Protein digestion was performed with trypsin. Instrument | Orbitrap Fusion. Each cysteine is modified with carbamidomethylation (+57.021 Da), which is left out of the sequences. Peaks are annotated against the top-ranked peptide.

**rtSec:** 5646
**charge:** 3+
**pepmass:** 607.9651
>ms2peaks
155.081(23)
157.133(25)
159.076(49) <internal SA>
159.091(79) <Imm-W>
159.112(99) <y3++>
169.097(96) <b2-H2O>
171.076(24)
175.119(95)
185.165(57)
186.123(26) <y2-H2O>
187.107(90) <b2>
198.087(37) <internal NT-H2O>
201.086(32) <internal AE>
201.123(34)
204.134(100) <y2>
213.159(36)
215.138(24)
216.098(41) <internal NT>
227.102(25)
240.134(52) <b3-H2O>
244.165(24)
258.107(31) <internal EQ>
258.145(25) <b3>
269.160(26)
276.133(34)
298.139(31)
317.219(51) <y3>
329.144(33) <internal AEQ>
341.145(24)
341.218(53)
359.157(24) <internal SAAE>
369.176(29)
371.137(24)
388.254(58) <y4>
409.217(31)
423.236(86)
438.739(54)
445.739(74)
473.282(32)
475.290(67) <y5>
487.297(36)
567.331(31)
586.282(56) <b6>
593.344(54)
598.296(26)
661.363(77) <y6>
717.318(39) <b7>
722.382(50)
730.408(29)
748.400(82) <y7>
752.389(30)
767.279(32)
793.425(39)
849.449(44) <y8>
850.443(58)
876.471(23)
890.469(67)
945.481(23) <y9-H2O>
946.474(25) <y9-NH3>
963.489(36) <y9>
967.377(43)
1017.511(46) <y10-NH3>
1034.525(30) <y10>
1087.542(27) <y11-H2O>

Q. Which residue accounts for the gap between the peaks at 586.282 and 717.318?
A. The two peaks differ by 131.036; this matches methionine (M), residue mass 131.040.

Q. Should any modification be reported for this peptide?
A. No, none to report.

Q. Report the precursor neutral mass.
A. Multiplying (m/z − 1.00728) by 3 gives a neutral mass of 1820.873 Da.

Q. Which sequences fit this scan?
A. VSAAEQMAANTSWSALGK (near certain)

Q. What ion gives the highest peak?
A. m/z: 204.134 | Ion: y2 | Description: the last 2 residues (GK), charge 1+

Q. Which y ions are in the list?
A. y2, y3, y4, y5, y6, y7, y8, y9 and y10.

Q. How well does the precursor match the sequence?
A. A theoretical m/z of 607.9648 puts the error at +0.4 ppm.

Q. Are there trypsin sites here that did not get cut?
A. None were missed.